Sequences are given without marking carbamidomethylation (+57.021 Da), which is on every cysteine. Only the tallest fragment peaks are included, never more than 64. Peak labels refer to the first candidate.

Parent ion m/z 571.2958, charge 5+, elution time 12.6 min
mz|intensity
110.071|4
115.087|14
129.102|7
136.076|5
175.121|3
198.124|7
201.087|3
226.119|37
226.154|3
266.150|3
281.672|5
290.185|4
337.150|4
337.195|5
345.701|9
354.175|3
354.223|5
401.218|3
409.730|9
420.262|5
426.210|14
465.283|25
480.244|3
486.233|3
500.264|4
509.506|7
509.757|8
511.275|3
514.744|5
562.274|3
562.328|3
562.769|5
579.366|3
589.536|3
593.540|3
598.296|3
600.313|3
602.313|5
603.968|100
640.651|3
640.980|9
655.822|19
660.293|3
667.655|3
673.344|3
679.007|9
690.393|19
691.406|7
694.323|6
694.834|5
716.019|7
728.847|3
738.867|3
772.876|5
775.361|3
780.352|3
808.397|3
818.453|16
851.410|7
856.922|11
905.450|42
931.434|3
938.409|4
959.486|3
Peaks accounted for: 175.121 (y1) | 511.275 (y4) | 851.410 (y7) | 426.210 (y7 2+) | 655.822 (y11 2+) | 772.876 (y13 2+) | 808.397 (y14 2+) | 856.922 (y15 2+) | 905.450 (y16 2+) | 603.968 (y16 3+) | 679.007 (y18 3+) | 226.154 (b2) | 465.283 (b5) | 281.672 (b6 2+) | 690.393 (b7) | 345.701 (b7 2+) | 818.453 (b8) | 409.730 (b8 2+) | 401.218 (b8-NH3 2+) | 198.124 (internal-PQ-CO) | 226.119 (internal-PQ) | 266.150 (internal-PPA) | 354.175 (internal-PQQ) | 500.264 (internal-PPAPH) | 110.071 (H immonium)
Assignment: KPPAAPQQPQPPAPHPPQHPQN(deam)QAHR
Probability correct: 90%
Monoisotopic mass: 2851.4379 Da; Mass error: +1.7 ppm; Intensity explained: 67%; Backbone bonds with an ion: 13 of 25; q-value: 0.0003; Order taken from the database: K1-P2, P3-A5, P9-Q10, P14-H15, P16-H19, P20-N22, Q23-H25

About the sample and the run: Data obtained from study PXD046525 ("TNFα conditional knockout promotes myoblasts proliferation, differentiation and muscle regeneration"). Source organism: Mus musculus. Sample conditions: material: primary myoblasts; genotype: floxed control (Tnf flox); time: 2 days differentiation; extract: nuclear protein fraction. Peptides were generated by digestion with trypsin. The instrument was Orbitrap Exploris 480, and the fragmentation method was HCD.